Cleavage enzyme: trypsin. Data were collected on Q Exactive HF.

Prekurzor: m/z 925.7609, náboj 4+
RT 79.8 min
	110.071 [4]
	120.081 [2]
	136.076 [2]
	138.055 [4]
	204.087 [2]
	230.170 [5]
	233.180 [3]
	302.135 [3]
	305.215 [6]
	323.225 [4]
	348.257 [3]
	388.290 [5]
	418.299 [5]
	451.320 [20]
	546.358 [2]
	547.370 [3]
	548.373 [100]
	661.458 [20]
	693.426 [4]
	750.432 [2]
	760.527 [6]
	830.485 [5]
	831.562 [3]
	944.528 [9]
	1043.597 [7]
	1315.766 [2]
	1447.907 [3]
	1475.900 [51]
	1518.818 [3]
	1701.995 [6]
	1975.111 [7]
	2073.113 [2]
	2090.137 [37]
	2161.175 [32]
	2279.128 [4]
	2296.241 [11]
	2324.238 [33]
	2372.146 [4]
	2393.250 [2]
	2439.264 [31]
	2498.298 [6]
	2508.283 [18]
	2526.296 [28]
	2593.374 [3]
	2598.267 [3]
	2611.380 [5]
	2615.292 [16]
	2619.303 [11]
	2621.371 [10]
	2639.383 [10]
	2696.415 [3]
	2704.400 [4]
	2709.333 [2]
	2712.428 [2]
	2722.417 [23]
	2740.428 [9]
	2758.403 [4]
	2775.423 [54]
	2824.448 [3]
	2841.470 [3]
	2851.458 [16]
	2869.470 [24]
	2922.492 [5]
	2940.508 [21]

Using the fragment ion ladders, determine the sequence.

Precursor m/z 925.7609 at 4+ works out to 3699.014 Da neutral mass.

Beginning at water plus a proton (19.018), read the y ions from the C-terminus:
y1 451.320: +432.302 = K(+304.21)
y2 548.373: +97.053 = P
y3 661.458: +113.085 = L/I
y4 760.527: +99.069 = V
y5 831.562: +71.035 = A
The whole peptide (MH+) lies 2868.46 above the last y ion, matching an unresolved gap

b ladder, starting at 1.007 for a proton, read from the N-terminus:
b1 418.299: +417.292 = L/I with the terminal +304.21
b2 546.358: +128.059 = Q
b3 693.426: +147.068 = F
b4 830.485: +137.059 = H
b5 944.528: +114.043 = N
b6 1043.597: +99.069 = V
b7 1475.900: +432.303 = K(+304.21)
b9 1701.995: +226.095 = a gap that could be E + P
b11 1975.111: +273.116 = a gap that could be C(+57.02) + L/I, or S + W
b12 2090.137: +115.026 = D
b13 2161.175: +71.038 = A
b14 2324.238: +163.063 = Y
b15 2439.264: +115.026 = a mass that would fit D
b16 2526.296: +87.032 = S
b17 2639.383: +113.087 = L/I
b18 2740.428: +101.045 = T
b19 2869.470: +129.042 = E
b20 2940.508: +71.038 = A

Partial sequence: [TMTpro]-LQFHNVK[TMTpro]<226.095><273.116>DAY<115.026>SLTEAVLPK[TMTpro]. Any L could be I.

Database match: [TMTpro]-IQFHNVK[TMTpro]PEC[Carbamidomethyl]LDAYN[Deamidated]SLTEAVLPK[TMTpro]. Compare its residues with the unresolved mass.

PE weighs 226.095, for the gap of 226.095.
C[Carbamidomethyl]L weighs 273.115, for the gap of 273.116.
N[Deamidated] weighs 115.027, for the gap of 115.026.
Total: 3699.016 Da calculated, 3699.014 Da from the precursor.

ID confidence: highly likely
Explained peaks: 451.320 (y1), 548.373 (y2), 661.458 (y3), 760.527 (y4), 831.562 (y5), 418.299 (b1), 546.358 (b2), 693.426 (b3), 830.485 (b4), 944.528 (b5), 1043.597 (b6), 1475.900 (b7), 1701.995 (b9), 1975.111 (b11), 2090.137 (b12), 2161.175 (b13), 2324.238 (b14), 2439.264 (b15), 2526.296 (b16), 2639.383 (b17), 2740.428 (b18), 2869.470 (b19), 2940.508 (b20), 2073.113 (b12-NH3), 2508.283 (b16-H2O), 2621.371 (b17-H2O), 2722.417 (b18-H2O), 2851.458 (b19-H2O), 2922.492 (b20-H2O), 1447.907 (a7), 2296.241 (a14), 2498.298 (a16), 2611.380 (a17), 2712.428 (a18), 2841.470 (a19), 302.135 (TEA internal), 110.071 (immonium H), 120.081 (immonium F), 136.076 (immonium Y), 305.215 (intact tag)